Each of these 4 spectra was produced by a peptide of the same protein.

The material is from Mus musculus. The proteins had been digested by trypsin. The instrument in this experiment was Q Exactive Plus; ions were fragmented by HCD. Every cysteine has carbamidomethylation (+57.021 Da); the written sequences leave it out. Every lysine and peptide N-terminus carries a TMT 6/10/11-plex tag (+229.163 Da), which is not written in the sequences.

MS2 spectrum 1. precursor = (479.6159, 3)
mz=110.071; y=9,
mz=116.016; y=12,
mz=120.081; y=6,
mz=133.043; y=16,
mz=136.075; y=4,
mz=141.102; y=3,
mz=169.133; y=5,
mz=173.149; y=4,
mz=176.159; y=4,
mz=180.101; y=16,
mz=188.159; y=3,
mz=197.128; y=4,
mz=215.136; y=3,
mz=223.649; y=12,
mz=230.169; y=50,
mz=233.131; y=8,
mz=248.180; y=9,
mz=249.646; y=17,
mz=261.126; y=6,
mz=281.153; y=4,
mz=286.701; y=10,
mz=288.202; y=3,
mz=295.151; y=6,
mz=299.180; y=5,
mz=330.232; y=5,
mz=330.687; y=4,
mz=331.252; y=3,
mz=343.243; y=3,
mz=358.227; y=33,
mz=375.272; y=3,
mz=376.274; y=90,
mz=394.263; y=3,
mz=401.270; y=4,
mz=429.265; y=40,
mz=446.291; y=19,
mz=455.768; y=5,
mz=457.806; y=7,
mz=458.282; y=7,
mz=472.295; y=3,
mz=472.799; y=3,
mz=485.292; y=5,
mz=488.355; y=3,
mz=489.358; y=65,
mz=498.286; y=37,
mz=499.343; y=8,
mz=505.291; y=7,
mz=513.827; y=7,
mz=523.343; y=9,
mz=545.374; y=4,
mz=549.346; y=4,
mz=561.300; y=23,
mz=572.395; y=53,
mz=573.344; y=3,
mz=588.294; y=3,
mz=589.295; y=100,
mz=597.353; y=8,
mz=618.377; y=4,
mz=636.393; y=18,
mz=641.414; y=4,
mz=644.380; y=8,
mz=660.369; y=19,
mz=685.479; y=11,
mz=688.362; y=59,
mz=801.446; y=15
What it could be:
* QACVLM(ox)IK (confident)
What each peak is:
immonium C(cam)	133.04
tag ion	230.17
int LM(ox)-CO	233.13
int LM(ox)	261.13
a1	330.23
b1	358.23
y1	376.27
a2	401.27
b2	429.27
parent-CH4SO^3	458.28
y2	489.36
a3	561.30
y3-CH4SO	572.40
b3	589.30
y3	636.39
a4	660.37
y4-CH4SO	685.48
b4	688.36
b5	801.45

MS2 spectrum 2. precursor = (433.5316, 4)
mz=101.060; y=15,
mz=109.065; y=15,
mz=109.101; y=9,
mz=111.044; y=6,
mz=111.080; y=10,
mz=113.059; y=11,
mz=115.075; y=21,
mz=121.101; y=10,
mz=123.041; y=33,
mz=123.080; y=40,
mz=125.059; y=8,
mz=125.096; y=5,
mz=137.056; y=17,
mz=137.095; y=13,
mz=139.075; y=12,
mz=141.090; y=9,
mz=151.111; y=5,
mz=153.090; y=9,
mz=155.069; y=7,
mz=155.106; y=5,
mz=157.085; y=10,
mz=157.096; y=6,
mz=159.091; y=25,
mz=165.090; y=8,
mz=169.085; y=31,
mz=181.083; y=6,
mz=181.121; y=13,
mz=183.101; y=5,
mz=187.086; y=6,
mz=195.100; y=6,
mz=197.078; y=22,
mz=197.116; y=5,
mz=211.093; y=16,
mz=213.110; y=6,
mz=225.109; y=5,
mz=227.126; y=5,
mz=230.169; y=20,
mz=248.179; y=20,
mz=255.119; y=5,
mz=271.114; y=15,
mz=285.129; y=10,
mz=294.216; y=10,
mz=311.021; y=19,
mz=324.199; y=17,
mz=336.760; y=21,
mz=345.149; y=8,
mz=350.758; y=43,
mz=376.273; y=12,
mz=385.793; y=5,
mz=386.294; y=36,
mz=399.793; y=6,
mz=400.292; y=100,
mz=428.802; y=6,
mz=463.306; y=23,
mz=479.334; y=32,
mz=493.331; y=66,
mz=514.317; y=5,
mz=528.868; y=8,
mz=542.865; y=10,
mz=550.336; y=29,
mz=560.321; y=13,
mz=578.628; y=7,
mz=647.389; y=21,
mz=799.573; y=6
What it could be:
* KLVWVPSSK (confident)
What each peak is:
immonium W	159.09
tag ion	230.17
b1^2	294.22
y4^2	324.20
b2^2	350.76
y1	376.27
b3^2	400.29
y2	463.31
b4^2	493.33
b5^2	542.87
y3	550.34
y4	647.39
b3	799.57

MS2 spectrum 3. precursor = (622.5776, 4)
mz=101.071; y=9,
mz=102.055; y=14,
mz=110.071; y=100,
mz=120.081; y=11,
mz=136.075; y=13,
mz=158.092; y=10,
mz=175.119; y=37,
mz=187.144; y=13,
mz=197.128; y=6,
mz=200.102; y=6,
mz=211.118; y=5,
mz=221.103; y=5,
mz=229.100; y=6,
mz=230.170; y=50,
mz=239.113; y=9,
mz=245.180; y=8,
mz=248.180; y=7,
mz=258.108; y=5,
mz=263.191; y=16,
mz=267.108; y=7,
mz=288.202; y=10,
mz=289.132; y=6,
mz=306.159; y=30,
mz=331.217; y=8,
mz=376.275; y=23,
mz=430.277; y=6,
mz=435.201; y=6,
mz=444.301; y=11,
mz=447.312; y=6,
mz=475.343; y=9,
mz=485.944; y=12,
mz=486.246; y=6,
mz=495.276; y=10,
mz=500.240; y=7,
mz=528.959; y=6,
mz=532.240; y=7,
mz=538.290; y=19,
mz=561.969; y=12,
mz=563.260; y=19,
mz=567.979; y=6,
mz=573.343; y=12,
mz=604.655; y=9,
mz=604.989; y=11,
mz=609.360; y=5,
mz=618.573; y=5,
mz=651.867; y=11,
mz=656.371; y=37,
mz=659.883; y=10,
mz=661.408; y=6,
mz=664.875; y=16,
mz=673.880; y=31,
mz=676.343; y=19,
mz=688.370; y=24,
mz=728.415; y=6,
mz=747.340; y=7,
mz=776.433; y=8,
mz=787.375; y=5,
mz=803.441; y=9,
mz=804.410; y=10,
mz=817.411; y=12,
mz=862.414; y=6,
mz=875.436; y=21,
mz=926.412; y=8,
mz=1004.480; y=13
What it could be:
* TLEDEAKTHEAQIQEMR (confident)
What each peak is:
immonium Q	101.07
immonium E	102.06
immonium H	110.07
y1-NH3	158.09
y1	175.12
int AQ	200.10
int TH-CO	211.12
int TH-H2O	221.10
tag ion	230.17
int TH	239.11
int QE	258.11
int HE	267.11
y2-NH3	289.13
y2	306.16
b1	331.22
y3	435.20
b2	444.30
b9^3	495.28
b10^3	538.29
b11^3	561.97
y4	563.26
b3	573.34
b12^3	604.66
b12^3+i	604.99
b8-H2O^2	664.88
b8^2	673.88
y5	676.34
b4	688.37
y6-NH3	787.38
b5	817.41
y7	875.44
y8	1004.48

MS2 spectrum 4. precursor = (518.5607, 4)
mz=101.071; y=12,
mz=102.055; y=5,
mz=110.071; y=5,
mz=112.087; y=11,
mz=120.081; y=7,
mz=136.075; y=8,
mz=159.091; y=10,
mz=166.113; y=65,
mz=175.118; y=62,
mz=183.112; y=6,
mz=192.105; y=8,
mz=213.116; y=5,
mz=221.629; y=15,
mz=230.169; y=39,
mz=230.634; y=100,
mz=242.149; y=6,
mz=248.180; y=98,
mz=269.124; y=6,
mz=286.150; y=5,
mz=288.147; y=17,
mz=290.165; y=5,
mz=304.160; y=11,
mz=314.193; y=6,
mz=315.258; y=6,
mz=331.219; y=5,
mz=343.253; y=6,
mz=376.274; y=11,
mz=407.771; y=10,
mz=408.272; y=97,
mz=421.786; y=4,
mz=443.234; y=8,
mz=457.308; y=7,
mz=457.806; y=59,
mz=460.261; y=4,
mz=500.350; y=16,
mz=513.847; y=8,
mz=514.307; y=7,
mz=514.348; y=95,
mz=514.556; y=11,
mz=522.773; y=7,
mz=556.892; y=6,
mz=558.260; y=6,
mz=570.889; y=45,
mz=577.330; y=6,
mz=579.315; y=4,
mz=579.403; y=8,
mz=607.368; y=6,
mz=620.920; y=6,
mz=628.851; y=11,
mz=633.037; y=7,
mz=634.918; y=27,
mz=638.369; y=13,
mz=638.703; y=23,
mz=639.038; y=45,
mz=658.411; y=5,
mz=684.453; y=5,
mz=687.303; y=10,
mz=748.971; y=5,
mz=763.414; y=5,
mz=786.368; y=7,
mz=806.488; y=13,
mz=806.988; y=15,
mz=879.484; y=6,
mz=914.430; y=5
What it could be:
* LKDVLLQVEDERR (confident)
What each peak is:
immonium Q	101.07
immonium E	102.06
immonium R-NH3	112.09
y2^2	166.11
y1	175.12
y3-H2O^2	221.63
tag ion	230.17
y3^2	230.63
int LQ	242.15
int ER	286.15
y4^2	288.15
y2-NH3	314.19
a1	315.26
y2	331.22
b1	343.25
b3^2	408.27
y3-NH3	443.23
b4^2	457.81
y3	460.26
parent-NH3^4	514.31
b5^2	514.35
parent-NH3^4+i	514.56
y8^2	522.77
y4-NH3	558.26
b6^2	570.89
y9^2	579.32
y10^2	628.85
b12^3	633.04
b7^2	634.92
b8^2	684.45
y5-NH3	687.30
b9^2	748.97
y6-NH3	786.37
b10^2	806.49
b10^2+i	806.99
y7-NH3	914.43

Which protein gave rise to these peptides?
Myosin-9 (Myh9, Q8VDD5).